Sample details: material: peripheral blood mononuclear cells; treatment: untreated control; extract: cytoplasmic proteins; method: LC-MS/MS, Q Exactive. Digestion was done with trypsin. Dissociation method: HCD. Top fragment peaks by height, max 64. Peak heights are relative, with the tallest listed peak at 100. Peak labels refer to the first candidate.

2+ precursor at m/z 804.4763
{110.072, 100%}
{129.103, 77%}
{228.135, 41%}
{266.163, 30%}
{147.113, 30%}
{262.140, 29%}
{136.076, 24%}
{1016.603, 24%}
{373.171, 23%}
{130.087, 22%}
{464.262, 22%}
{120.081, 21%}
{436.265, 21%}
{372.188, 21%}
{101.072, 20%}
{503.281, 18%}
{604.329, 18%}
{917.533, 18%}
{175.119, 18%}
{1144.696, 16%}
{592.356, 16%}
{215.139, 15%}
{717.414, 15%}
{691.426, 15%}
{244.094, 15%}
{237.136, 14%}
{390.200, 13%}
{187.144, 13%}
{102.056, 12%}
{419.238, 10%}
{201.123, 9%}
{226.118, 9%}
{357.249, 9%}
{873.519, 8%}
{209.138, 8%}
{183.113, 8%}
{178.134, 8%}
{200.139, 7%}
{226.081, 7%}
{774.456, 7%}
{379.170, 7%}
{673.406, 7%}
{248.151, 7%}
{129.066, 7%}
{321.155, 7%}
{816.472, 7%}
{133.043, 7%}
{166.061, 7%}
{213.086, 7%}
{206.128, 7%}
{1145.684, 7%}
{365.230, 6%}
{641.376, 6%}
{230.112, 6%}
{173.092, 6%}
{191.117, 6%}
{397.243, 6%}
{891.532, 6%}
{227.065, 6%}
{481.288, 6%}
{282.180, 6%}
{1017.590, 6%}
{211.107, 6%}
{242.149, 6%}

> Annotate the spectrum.
101.072: immonium Q, 110.072: immonium H, 129.103: y1-H2O, 130.087: y1-NH3, 147.113: y1, 183.113: int(VT-H2O), 187.144: int(LT-CO), 200.139: a2, 201.123: int(VT), 209.138: int(VH-CO), 211.107: b2-NH3, 215.139: int(LT), 228.135: b2, 237.136: int(VH), 242.149: int(LQ), 244.094: int(QD), 262.140: y2, 266.163: int(HK), 365.230: int(VHK), 372.188: y3-H2O, 373.171: y3-NH3, 390.200: y3, 436.265: a4, 464.262: b4, 503.281: y4, 592.356: b5, 604.329: y5, 641.376: y11²⁺, 673.406: b6-H2O, 691.426: b6, 717.414: y6, 774.456: b7-H2O, 891.532: b8, 917.533: y8, 1016.603: y9, 1144.696: y10

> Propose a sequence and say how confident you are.
LNVHKVTVLTLQDK
P(correct): 99%

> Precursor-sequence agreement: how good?
The computed m/z is 804.4776; the error is therefore -1.6 ppm.

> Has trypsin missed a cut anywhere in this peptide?
Count: 1. Location: after K5.